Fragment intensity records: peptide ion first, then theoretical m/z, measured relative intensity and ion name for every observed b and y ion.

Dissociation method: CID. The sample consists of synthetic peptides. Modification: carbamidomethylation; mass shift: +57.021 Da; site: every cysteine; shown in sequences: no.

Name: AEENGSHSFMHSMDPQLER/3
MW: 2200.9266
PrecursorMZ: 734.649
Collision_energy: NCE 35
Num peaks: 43
209.126 4 y3++
273.156 6 y4++
304.162 13 y2
321.682 25 y5++
330.130 19 b3
363.146 7 b7++
379.196 18 y6++
417.246 17 y3
444.173 43 b4
480.196 17 b9++
488.232 14 y8++
501.194 50 b5
545.304 26 y4
545.717 26 b10++
556.761 249 y9++
588.226 99 b6
614.246 242 b11++
622.282 74 y10++
642.357 999 y5
695.816 77 y11++
723.282 216 b13++
739.332 5 y12++
757.384 148 y6
780.796 741 b14++
807.861 124 y13++
812.317 65 b8
851.377 85 y14++
879.888 74 y15++
888.424 146 y7
893.351 56 b16++
936.909 85 y16++
949.893 6 b17++
959.385 33 b9
975.456 289 y8
1001.431 300 y17++
1014.415 86 b18++
1090.426 116 b10
1112.515 50 y9
1227.485 41 b11
1243.556 32 y10
1314.517 9 b12
1477.656 3 y12
1560.584 3 b14

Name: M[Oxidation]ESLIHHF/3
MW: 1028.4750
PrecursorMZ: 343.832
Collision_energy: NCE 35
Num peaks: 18
152.076 1 y2++
166.086 320 y1
220.606 181 y3++
277.085 315 b2
277.148 315 y4++
303.145 94 y2
333.690 217 y5++
364.117 44 b3
364.176 44 b6++
377.206 999 y6++
432.705 901 b7++
440.204 571 y3
441.727 509 y7++
477.201 176 b4
553.288 129 y4
590.285 19 b5
666.372 9 y5
727.344 30 b6

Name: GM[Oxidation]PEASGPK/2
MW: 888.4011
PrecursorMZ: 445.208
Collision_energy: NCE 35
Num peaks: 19
147.113 2 y1
205.064 247 b2
230.132 1 y5++
244.166 5 y2
294.653 1 y6++
301.187 5 y3
302.117 1 b3
343.179 126 y7++
388.219 11 y4
416.697 18 y8++
431.159 15 b4
459.256 10 y5
502.197 3 b5
588.299 5 y6
589.229 5 b6
646.250 6 b7
685.352 999 y7
743.303 2 b8
832.387 1 y8

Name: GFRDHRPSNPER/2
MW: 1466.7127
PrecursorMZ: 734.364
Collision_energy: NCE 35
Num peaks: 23
361.198 56 b3
401.214 50 y3
428.225 7 y7++
476.225 999 b4
477.239 175 b8++
496.755 153 y8++
515.257 11 y4
534.260 21 b9++
554.268 29 y9++
602.289 13 y5
613.284 28 b5
632.319 31 y10++
647.308 323 b11++
699.342 127 y6
705.853 53 y11++
769.385 49 b6
855.443 4 y7
866.438 16 b7
953.470 18 b8
992.502 819 y8
1067.513 58 b9
1107.529 41 y9
1293.608 344 b11

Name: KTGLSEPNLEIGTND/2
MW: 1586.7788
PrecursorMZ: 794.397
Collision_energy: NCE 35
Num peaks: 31
230.150 4 b2
248.088 50 y2
287.171 1 b3
349.135 29 y3
357.195 4 b7++
400.255 26 b4
406.157 168 y4
487.287 52 b5
519.241 283 y5
535.280 8 b10++
591.822 14 b11++
616.330 553 b6
620.333 23 b12++
648.284 118 y6
670.856 104 b13++
713.383 29 b7
727.878 181 b14++
761.368 47 y7
827.426 49 b8
875.411 10 y8
940.510 325 b9
972.463 526 y9
1069.552 642 b10
1101.506 45 y10
1182.636 999 b11
1188.538 72 y11
1239.658 110 b12
1301.622 3 y12
1340.706 162 b13
1358.643 18 y13
1459.691 4 y14

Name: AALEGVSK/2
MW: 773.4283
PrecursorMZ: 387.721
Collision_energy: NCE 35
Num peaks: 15
143.081 227 b2
147.113 37 y1
195.621 1 y4++
234.145 84 y2
256.166 105 b3
260.142 18 y5++
316.684 274 y6++
333.213 9 y3
352.203 41 y7++
442.230 4 b5
519.277 285 y5
541.298 49 b6
628.330 25 b7
632.361 999 y6
703.398 50 y7

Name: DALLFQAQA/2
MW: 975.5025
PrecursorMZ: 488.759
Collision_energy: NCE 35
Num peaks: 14
187.071 999 b2
218.114 141 y2
289.151 177 y3
300.155 357 b3
413.239 206 b4
417.209 285 y4
560.308 383 b5
564.278 547 y5
677.362 552 y6
688.366 351 b6
759.404 282 b7
790.446 75 y7
861.483 17 y8
887.462 224 b8

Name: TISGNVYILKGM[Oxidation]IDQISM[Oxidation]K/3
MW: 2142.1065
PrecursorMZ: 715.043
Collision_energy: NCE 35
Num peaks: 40
215.139 26 b2
294.148 3 y2
302.171 8 b3
359.193 7 b4
369.179 8 y6++
381.180 11 y3
473.235 14 b5
494.264 5 y4
499.238 4 y8++
527.749 3 y9++
545.319 7 b10++
572.304 30 b6
591.797 31 y10++
622.323 10 y5
647.347 10 b12++
648.339 41 y11++
703.889 46 b13++
704.881 48 y12++
735.367 50 b7
737.350 9 y6
761.403 8 b14++
786.412 186 y13++
825.432 3 b15++
835.946 34 y14++
848.451 15 b8
850.434 10 y7
892.968 16 y15++
921.479 56 y16++
925.490 3 b17++
961.535 9 b9
964.995 999 y17++
997.469 3 y8
999.008 27 b18++
1054.491 12 y9
1089.630 2 b10
1146.652 4 b11
1182.586 2 y10
1293.687 1 b12
1295.670 1 y11
1408.754 1 y12